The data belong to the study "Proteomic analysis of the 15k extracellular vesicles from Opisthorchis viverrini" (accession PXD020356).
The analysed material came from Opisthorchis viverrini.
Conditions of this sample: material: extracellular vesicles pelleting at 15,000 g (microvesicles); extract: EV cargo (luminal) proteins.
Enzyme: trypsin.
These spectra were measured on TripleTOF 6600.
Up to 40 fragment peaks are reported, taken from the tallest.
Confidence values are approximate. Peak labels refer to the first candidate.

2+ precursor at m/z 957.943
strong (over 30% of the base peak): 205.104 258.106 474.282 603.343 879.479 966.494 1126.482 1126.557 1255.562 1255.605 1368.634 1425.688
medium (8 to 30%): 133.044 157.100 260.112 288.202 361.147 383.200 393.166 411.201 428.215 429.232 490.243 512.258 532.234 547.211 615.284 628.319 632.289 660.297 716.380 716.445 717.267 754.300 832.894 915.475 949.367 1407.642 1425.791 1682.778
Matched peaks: 1255.56 is y9; 1425.69 is y11; 966.49 is y7; 205.10 is a2; 474.28 is y3; 879.48 is y6; 1126.56 is y8; 258.11 is int(QE); 1368.63 is y10; 1682.78 is y13; 547.21 is b5; 660.30 is b6; 832.89 is y13-H2O++; 949.37 is b8; 361.15 is b3; 1407.64 is y11-H2O; 133.04 is imm. C(cam); 288.20 is y2
Leading candidate: TMQEGIEC(+57.02)SYLEWLR
Certainty: 99%
Modifications: carbamidomethylation on C8 | Elemental formula: C83H127N21O27S2 | Monoisotopic mass: 1913.8652 Da | Source protein: BAR domain-containing protein (T265_09265, A0A075A5N2) | Residues: 83-97 | Species: Opisthorchis viverrini | Neutral mass: 1913.871 Da